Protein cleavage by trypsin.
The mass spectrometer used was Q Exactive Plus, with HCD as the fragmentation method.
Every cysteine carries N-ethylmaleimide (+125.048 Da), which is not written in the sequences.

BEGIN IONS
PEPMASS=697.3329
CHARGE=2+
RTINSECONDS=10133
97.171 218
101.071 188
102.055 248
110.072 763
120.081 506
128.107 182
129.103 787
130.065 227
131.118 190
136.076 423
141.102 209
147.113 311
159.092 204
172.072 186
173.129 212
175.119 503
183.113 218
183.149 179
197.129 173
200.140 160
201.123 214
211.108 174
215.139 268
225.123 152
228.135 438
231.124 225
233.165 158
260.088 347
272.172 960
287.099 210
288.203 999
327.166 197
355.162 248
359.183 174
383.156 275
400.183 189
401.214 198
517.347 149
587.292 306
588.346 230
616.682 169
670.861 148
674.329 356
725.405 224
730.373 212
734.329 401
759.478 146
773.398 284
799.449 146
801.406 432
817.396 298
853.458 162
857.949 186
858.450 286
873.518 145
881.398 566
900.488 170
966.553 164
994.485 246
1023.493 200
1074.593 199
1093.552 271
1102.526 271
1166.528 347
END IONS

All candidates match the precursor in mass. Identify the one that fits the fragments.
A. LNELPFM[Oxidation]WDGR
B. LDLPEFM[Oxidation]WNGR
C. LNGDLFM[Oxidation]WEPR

C, peptide LNGDLFM[Oxidation]WEPR.

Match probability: 0.99
Fragment matches: imm. E = 102.06 | imm. F = 120.08 | imm. W = 159.09 | y1 = 175.12 | a2 = 200.14 | b2-17 = 211.11 | b2 = 228.14 | y2 = 272.17 | int. NGD = 287.10 | b4-17 = 383.16 | b4 = 400.18 | y3 = 401.21 | y4 = 587.29 | y5 = 734.33 | y6-64 = 817.40 | y6 = 881.40 | y7 = 994.49 | y9-64 = 1102.53 | y9 = 1166.53